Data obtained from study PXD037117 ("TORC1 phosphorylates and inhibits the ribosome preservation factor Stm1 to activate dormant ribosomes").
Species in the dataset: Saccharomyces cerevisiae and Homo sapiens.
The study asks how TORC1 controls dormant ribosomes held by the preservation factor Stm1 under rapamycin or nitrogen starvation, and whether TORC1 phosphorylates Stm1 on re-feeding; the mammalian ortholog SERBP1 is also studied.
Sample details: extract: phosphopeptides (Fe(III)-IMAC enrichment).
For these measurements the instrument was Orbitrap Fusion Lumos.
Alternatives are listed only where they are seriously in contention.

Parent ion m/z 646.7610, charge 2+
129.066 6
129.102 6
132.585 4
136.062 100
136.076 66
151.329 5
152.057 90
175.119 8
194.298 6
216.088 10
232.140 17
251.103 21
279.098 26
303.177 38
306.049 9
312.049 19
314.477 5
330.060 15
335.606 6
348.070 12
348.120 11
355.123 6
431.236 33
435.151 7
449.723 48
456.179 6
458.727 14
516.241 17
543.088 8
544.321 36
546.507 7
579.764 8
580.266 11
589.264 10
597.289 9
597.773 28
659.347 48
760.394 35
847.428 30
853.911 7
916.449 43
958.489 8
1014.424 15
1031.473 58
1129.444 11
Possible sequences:
1) YDS[+79.9663]STDLQAGR: 0.95
Mass error: -0.6 ppm; Residues whose order the peaks leave open: none
Fragment ions:
129.066 6 int. AG
129.102 6 ?
132.585 4 ?
136.062 100 ?
136.076 66 immonium Y
151.329 5 ?
152.057 90 ?
175.119 8 y1
194.298 6 ?
216.088 10 ?
232.140 17 y2
251.103 21 a2
279.098 26 b2
303.177 38 y3
306.049 9 ?
312.049 19 ?
314.477 5 ?
330.060 15 ?
335.606 6 ?
348.070 12 ?
348.120 11 b3-H3PO4
355.123 6 ?
431.236 33 y4
435.151 7 b4-H3PO4
449.723 48 ?
456.179 6 ?
458.727 14 y9-H3PO4^2+
516.241 17 y10-H3PO4^2+
543.088 8 ?
544.321 36 y5
546.507 7 ?
579.764 8 ?
580.266 11 ?
589.264 10 ?
597.289 9 ?
597.773 28 precursor-H3PO4^2+
659.347 48 y6
760.394 35 y7
847.428 30 y8
853.911 7 ?
916.449 43 y9-H3PO4
958.489 8 ?
1014.424 15 y9
1031.473 58 y10-H3PO4
1129.444 11 y10